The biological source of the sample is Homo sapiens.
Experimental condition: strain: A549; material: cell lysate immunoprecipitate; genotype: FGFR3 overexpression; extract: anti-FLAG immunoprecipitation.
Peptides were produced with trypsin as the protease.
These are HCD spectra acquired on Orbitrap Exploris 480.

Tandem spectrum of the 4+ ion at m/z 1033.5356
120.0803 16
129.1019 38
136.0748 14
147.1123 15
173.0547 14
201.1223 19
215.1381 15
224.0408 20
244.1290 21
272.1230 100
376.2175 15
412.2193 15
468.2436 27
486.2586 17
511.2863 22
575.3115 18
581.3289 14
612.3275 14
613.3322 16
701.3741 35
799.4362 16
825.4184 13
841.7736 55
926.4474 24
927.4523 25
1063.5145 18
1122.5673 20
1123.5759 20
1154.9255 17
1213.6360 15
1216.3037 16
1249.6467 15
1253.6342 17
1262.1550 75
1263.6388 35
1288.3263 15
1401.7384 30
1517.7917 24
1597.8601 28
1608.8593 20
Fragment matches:
147.1123: y1 +K
376.2175: y3 +TQ
575.3115: y5 +AQ
1063.5145: y9
1401.7384: y12 +PIK
701.3741: y12++
1597.8601: y14 +PV
799.4362: y14++
1213.6360: y22++
1262.1550: y23++ +P
841.7736: y23+++
1249.6467: y35+++
173.0547: b2 +DG
272.1230: b3 +V
486.2586: b5 +LT
1608.8593: b16
129.1019: y1-H2O
1253.6342: y23-NH3++
468.2436: b5-H2O
581.3289: b6-H2O
244.1290: a3
201.1223: int(VT)
215.1381: int(LT)
412.2193: int(NVTP)
511.2863: int(PAKDV)
Assignment: DGVLTLANNVTPAKDVPPLSETEATPVPIKDMEIAQTQK, 90%
Mods: none
Mass error: -7.8 ppm
Share of listed intensity explained: 70%
Cleavages seen: 12 of 38
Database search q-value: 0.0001
Species: Homo sapiens
Neutral mass: 4130.113 Da
Residues whose order the peaks leave open: D1-G2, L6-V16, P18-T25, P26-V27, P28-K30, D31-I34, A35-Q36, T37-Q38